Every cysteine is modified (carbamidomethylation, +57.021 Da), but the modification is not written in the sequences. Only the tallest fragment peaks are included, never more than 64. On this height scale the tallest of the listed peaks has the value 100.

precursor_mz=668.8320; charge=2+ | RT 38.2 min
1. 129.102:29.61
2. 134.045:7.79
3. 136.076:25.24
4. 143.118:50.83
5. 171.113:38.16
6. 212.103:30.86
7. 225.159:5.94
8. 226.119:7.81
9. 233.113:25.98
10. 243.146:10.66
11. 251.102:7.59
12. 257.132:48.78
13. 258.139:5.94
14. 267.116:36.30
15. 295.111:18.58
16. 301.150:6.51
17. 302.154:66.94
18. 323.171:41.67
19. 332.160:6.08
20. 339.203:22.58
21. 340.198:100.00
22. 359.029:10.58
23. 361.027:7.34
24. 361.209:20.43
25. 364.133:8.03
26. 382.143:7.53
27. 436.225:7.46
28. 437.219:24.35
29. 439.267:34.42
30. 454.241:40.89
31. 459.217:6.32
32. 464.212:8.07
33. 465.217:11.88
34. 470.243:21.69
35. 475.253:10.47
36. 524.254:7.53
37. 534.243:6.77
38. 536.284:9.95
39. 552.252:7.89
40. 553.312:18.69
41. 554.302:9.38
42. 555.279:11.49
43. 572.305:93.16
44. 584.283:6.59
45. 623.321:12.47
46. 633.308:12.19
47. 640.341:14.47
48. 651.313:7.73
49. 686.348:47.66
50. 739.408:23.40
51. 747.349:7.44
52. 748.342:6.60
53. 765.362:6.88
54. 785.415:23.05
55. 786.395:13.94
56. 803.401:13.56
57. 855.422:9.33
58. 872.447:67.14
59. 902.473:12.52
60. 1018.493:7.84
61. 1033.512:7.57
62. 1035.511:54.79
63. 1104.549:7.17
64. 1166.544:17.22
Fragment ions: 134.045: y1; 136.076: Imm-Y; 143.118: a2; 171.113: b2; 212.103: internal NP; 233.113: y2; 243.146: internal NK; 251.102: internal YS; 267.116: internal MY-CO; 295.111: internal MY; 301.150: internal SVN; 302.154: b3; 340.198: internal PNK; 361.209: y3; 364.133: internal MYS-H2O; 382.143: internal MYS; 437.219: a4; 439.267: internal PNKV; 454.241: internal NPNK; 464.212: internal YSVN; 465.217: b4; 475.253: y4; 524.254: a5; 534.243: b5-H2O; 552.252: b5; 555.279: y5-NH3; 572.305: y5; 623.321: a6; 633.308: b6-H2O; 651.313: b6; 686.348: y6; 747.349: b7-H2O; 765.362: b7; 785.415: y7; 855.422: y8-NH3; 872.447: y8; 1018.493: y9-NH3; 1035.511: y9; 1104.549: b10; 1166.544: y10
Best hit: GLMYSVNPNKVD
Posterior probability: 0.99
Theoretical neutral mass: 1335.6493 Da | Precursor error: +0.1 ppm | Explained intensity: 74% | Bond coverage: 10 of 11 | Source protein: Gastrokine-1 (GKN1, Q9NS71) | Organism: Homo sapiens | Neutral mass: 1335.649 Da | Stretches of unproven order: G1-L2

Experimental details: Source organism: Homo sapiens. Precursors were fragmented using HCD.